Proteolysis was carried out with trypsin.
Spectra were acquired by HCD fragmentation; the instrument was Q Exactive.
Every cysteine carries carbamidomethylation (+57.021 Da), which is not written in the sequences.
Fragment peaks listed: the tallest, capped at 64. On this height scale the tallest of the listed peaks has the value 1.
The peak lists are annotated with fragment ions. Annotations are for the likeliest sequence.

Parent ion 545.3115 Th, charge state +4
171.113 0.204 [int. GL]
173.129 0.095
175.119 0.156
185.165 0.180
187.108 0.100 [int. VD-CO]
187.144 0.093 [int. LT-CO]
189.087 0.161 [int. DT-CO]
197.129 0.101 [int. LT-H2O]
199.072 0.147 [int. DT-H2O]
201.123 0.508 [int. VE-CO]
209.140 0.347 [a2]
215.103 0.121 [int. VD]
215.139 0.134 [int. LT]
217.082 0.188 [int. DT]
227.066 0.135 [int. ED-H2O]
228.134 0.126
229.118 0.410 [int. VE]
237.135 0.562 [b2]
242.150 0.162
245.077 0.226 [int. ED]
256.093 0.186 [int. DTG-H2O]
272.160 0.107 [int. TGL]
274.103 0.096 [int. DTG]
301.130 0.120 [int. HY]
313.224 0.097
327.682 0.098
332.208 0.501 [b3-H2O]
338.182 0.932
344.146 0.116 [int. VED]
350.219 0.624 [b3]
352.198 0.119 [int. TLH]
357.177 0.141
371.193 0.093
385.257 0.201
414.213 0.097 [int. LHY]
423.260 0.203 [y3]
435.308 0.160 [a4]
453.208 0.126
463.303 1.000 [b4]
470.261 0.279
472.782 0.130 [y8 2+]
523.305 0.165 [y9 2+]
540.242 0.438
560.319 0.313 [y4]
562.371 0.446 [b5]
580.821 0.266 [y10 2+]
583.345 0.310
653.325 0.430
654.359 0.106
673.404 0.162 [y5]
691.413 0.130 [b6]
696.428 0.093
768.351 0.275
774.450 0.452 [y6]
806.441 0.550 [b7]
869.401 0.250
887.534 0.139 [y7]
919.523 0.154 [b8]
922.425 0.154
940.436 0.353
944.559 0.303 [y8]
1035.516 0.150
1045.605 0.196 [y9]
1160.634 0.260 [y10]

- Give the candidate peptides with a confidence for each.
  HVLIVEDLVDTGLTLHYLK (0.99)